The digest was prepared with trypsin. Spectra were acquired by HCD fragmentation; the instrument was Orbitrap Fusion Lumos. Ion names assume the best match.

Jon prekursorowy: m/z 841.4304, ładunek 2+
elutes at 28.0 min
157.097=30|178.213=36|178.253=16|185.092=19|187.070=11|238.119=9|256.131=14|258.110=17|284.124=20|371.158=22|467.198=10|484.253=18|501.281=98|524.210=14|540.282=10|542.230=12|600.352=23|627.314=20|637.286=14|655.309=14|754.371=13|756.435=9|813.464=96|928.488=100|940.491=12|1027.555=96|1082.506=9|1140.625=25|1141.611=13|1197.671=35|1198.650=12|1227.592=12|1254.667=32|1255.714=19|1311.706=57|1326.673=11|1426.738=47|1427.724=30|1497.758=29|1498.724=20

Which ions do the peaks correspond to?
501.281 -> y4, 600.352 -> y5 +V, 756.435 -> y7 +GV, 813.464 -> y8 +G, 928.488 -> y9 +D, 1027.555 -> y10 +V, 1140.625 -> y11 +L, 1197.671 -> y12 +G, 1254.667 -> y13 +G, 1311.706 -> y14 +G, 1426.738 -> y15 +D, 1497.758 -> y16 +A, 185.092 -> b2 +SP, 256.131 -> b3 +A, 371.158 -> b4 +D, 542.230 -> b7 +GGG, 655.309 -> b8 +L, 754.371 -> b9 +V, 1082.506 -> b13, 484.253 -> y4-NH3, 238.119 -> b3-H2O, 524.210 -> b7-H2O, 637.286 -> b8-H2O, 157.097 -> a2, 627.314 -> a8, 187.070 -> AD internal, 284.124 -> PAD internal

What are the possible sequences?
SPADGGGLVDGGVVPQTR (very high, 99%)

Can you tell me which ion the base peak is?
m/z 928.488 is identified as y9, representing the last 9 residues (DGGVVPQTR), charge 1+.